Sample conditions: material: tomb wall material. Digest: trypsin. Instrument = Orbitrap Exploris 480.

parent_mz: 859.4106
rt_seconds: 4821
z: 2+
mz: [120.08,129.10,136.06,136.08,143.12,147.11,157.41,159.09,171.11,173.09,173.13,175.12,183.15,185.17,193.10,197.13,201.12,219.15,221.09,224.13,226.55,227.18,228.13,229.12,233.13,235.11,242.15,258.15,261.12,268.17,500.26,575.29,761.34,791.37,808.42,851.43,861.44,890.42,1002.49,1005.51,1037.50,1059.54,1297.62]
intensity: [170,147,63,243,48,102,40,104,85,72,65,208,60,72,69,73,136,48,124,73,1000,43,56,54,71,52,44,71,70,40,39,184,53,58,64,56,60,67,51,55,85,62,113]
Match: GYLSPYFVTDPEAMK
Conf.: high, 99%
Chemical formula: C80H116N16O24S | Calculated monoisotopic mass: 1716.8069 Da | Precursor error: -0.2 ppm | Explained intensity: 33% | Precursor neutral mass: 1716.807 Da | Order not shown by the fragments: G1-Y2, L3-S4, P5-Y6, T9-D10, P11-M14
Interpreted peaks: 136.08: imm(Y) | 575.29: y5 | 120.08: imm(F) | 129.10: y1-H2O | 221.09: b2 | 1297.62: y11 | 147.11: y1 | 1037.50: y9 | 261.12: y2-NH3 | 193.10: a2 | 890.42: y8 | 791.37: y7 | 500.26: b5-H2O